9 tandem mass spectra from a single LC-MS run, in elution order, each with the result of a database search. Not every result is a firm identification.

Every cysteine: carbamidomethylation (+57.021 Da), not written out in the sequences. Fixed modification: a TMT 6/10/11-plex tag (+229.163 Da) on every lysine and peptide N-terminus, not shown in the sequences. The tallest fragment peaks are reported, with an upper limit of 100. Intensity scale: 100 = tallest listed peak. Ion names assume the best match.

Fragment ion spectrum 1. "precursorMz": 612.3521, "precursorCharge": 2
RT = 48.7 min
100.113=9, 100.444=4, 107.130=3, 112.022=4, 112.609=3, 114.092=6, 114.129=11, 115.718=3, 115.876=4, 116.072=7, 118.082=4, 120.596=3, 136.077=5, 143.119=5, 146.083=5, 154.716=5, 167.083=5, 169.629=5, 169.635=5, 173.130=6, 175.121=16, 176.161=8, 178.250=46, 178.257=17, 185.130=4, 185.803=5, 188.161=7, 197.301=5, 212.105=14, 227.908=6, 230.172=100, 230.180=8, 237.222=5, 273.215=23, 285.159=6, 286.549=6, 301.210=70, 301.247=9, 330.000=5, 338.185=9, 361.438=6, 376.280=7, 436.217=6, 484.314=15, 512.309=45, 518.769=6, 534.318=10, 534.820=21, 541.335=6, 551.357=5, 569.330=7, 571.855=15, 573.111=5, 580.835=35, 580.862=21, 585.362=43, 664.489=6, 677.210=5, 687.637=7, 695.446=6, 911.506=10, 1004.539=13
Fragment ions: nothing assigned
Peptide: unassigned

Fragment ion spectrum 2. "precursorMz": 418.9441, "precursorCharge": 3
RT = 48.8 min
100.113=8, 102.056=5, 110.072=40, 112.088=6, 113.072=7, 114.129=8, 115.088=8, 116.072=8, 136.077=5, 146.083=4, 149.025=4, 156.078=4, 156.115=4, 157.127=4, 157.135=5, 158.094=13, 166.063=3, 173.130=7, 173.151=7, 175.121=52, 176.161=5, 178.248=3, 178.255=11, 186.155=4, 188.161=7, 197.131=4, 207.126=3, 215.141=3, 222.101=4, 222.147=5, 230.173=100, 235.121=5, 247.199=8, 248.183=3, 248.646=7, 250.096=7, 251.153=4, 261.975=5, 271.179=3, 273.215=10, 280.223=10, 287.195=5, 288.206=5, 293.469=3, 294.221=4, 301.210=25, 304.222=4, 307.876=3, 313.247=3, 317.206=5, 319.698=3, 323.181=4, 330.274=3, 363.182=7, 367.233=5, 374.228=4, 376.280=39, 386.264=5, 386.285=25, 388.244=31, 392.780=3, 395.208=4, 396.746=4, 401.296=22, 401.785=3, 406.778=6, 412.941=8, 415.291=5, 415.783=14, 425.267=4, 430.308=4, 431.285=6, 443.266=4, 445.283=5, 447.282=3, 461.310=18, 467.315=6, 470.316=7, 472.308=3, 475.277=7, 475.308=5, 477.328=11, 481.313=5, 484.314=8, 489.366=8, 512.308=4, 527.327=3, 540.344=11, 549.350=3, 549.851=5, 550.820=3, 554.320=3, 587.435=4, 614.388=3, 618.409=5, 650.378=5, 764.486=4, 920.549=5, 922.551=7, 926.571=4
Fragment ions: nothing assigned
Peptide: unknown

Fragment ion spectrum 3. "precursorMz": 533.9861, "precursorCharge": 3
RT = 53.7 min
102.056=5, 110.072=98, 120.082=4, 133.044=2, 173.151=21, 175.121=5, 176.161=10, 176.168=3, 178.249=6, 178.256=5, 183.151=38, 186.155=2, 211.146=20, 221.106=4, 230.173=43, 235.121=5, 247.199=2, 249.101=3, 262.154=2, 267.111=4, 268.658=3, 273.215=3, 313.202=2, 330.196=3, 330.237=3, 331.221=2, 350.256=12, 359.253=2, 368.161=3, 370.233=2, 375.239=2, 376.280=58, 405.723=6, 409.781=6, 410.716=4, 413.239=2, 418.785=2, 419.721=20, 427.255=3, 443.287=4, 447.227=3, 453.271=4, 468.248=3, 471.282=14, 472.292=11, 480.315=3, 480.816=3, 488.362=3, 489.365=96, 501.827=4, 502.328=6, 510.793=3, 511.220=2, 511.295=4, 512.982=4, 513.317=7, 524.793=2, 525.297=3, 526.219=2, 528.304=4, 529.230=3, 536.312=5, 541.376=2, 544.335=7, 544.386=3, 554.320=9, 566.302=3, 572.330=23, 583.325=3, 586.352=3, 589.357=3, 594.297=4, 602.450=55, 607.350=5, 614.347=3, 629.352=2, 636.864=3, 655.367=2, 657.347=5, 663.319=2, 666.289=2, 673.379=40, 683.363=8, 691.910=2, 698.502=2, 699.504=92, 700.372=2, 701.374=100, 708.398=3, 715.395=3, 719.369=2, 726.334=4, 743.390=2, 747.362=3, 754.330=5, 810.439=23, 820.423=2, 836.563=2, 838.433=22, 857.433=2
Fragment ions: nothing assigned
Peptide: not identified

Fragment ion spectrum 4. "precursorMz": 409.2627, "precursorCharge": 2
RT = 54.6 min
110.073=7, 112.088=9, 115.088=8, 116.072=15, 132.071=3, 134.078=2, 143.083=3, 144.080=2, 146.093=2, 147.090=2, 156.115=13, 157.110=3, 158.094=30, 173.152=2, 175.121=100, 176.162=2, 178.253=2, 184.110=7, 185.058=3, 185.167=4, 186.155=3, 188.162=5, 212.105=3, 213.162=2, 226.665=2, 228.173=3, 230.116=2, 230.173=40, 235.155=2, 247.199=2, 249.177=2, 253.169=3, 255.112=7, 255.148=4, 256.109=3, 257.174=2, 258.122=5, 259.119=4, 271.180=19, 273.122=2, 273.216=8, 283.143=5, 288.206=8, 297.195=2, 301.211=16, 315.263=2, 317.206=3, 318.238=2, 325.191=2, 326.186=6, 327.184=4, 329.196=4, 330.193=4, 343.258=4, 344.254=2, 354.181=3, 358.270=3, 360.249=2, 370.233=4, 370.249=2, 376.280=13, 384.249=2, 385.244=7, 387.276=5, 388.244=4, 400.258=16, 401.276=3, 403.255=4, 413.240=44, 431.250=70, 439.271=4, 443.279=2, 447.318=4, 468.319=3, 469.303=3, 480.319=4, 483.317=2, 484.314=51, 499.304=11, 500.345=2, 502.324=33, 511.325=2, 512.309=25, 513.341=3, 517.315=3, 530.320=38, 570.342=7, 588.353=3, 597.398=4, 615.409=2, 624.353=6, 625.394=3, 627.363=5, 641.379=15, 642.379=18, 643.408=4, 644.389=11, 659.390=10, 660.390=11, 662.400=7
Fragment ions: nothing assigned
Peptide: unassigned

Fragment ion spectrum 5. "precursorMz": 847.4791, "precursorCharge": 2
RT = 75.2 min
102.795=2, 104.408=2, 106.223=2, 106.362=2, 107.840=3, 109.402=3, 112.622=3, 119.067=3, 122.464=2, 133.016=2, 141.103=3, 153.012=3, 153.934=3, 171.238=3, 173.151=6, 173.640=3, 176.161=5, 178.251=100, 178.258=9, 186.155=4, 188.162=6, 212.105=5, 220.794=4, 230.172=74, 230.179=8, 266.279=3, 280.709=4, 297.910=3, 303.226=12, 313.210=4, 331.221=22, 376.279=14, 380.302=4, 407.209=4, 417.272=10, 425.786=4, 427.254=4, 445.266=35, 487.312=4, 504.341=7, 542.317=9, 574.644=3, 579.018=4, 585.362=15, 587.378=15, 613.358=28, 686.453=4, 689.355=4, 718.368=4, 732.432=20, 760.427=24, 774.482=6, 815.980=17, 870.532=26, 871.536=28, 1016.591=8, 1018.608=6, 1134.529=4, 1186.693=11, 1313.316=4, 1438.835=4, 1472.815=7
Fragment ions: 376.28 is y1 | 504.34 is y2 | 331.22 is b1 | 445.27 is b2 | 542.32 is b3 | 613.36 is b4 | 760.43 is b5 | 487.31 is y2-17 | 587.38 is y3-64 | 732.43 is y4-18 | 870.53 is y6-64 | 427.25 is b2-18 | 303.23 is a1 | 417.27 is a2 | 585.36 is a4 | 230.17 is cleaved tag | 871.54 is y6-64 iso1
Peptide: TNPAFPSVM[Oxidation]QK 90%
PTMs: oxidation on M9; Theoretical neutral mass: 1692.9275 Da; Mass error: +9.5 ppm; Share of listed intensity explained: 54%; Bonds covered: 7 of 10; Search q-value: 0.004; Residues whose order the peaks leave open: P6-M9

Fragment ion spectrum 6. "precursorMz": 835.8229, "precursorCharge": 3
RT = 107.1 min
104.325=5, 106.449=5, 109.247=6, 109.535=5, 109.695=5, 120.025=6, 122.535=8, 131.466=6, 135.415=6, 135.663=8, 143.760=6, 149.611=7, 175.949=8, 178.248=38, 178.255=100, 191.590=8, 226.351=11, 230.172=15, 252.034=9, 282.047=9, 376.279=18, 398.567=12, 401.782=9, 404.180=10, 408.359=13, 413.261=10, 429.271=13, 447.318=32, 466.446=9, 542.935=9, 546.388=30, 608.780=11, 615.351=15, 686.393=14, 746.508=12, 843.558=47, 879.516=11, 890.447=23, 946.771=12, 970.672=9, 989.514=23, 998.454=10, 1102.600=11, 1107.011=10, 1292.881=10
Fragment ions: nothing assigned
Peptide: unassigned

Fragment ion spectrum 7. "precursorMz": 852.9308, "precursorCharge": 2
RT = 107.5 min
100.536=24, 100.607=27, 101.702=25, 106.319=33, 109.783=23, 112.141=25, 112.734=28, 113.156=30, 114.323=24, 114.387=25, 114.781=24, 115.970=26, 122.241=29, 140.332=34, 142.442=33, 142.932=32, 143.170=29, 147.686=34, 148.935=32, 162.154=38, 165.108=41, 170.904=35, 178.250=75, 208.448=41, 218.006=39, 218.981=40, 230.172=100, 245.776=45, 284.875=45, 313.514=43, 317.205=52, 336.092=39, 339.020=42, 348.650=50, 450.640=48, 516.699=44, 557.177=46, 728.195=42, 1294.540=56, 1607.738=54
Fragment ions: nothing assigned
Peptide: no reliable match

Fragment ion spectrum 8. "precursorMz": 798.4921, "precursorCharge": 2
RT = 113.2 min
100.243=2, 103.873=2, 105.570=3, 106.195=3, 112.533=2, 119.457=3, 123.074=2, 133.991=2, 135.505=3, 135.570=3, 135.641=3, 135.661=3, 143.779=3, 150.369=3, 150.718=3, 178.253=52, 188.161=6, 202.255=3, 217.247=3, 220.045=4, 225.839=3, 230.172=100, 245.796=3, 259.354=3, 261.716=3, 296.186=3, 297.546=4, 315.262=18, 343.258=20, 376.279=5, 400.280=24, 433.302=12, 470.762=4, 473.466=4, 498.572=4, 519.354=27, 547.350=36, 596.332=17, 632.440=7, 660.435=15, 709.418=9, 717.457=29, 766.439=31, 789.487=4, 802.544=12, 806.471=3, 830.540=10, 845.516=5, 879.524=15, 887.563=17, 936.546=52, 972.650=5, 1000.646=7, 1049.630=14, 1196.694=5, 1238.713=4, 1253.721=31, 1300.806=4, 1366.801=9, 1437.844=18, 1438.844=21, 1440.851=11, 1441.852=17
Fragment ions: nothing assigned
Peptide: not identified

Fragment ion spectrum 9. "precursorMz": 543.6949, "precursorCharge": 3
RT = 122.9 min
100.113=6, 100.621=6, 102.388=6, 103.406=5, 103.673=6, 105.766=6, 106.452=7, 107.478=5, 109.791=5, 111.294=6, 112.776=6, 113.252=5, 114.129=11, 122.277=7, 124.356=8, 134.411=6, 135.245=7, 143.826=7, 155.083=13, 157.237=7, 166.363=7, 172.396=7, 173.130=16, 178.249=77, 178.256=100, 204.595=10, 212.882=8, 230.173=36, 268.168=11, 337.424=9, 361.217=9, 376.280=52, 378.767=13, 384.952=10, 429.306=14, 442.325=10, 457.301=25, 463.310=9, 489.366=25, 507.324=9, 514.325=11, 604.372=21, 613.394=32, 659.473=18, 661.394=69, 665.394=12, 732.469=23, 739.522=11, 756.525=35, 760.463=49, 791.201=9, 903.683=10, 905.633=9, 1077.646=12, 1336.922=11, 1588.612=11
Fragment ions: 376.28 is y1 | 489.37 is y2 | 659.47 is y4 | 756.53 is y5 | 378.77 is y5^2 | 457.30 is b2 | 604.37 is b3 | 661.39 is b4 | 760.46 is b5 | 429.31 is a2 | 732.47 is a5 | 268.17 is internal IPG | 230.17 is cleaved tag
Peptide: NLFGVIPGLLK 98%
PTMs: only the fixed ones; Theoretical neutral mass: 1628.0431 Da; Mass error: +12.1 ppm; Share of listed intensity explained: 42%; Bonds covered: 8 of 10; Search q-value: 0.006; Residues whose order the peaks leave open: N1-L2, G8-L9

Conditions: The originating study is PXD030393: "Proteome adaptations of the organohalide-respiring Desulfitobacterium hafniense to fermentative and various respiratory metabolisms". The sample comes from Desulfitobacterium hafniense DCB-2. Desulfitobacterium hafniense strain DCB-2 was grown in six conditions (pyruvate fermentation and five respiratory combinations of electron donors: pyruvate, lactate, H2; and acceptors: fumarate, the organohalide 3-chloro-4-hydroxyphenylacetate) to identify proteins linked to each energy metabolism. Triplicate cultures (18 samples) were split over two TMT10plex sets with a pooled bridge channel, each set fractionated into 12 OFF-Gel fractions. Protease used: trypsin. The instrument was Orbitrap Fusion Lumos, and the fragmentation method was HCD.